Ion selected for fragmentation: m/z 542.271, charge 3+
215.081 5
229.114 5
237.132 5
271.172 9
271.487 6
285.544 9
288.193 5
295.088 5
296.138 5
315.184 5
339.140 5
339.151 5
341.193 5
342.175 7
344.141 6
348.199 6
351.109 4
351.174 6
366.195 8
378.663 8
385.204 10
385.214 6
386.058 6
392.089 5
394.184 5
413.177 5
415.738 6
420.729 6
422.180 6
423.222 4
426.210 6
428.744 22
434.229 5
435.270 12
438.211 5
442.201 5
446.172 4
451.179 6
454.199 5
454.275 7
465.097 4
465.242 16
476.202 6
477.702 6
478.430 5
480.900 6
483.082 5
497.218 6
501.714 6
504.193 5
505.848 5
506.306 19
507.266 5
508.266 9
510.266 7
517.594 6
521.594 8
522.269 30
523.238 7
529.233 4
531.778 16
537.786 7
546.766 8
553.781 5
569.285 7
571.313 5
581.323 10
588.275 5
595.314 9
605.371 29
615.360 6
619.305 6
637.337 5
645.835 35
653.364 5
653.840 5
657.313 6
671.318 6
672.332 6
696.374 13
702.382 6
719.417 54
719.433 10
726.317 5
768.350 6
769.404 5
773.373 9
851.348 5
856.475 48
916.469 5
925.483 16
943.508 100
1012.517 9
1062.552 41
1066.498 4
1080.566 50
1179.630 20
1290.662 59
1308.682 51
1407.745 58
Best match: GC(+57.02)VEVHSHNVAFIR, probability 99%
Chemical formula: C70H109N23O20S; Share of listed intensity explained: 57%; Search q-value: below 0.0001; Measured neutral mass: 1623.791 Da; Order taken from the database: G1-C2, F12-R14
Peak assignments:
internal VH: 237.132
internal SHN: 339.140
internal HNV: 351.174
y7^2: 428.744
y3: 435.270
internal SHNV: 438.211
b4: 446.172
internal VEVH: 465.242
internal HSHN: 476.202
b9-H2O^2: 501.714
y4: 506.306
y9-H2O^2: 531.778
y5: 605.371
y11-H2O^2: 645.835
y6: 719.417
y7: 856.475
y8: 943.508
y9-H2O: 1062.552
y9: 1080.566
y10: 1179.630
y11-H2O: 1290.662
y11: 1308.682
y12: 1407.745

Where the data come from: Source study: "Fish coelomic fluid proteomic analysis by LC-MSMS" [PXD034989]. Digestion was done with trypsin. Instrument for these spectra: timsTOF Pro.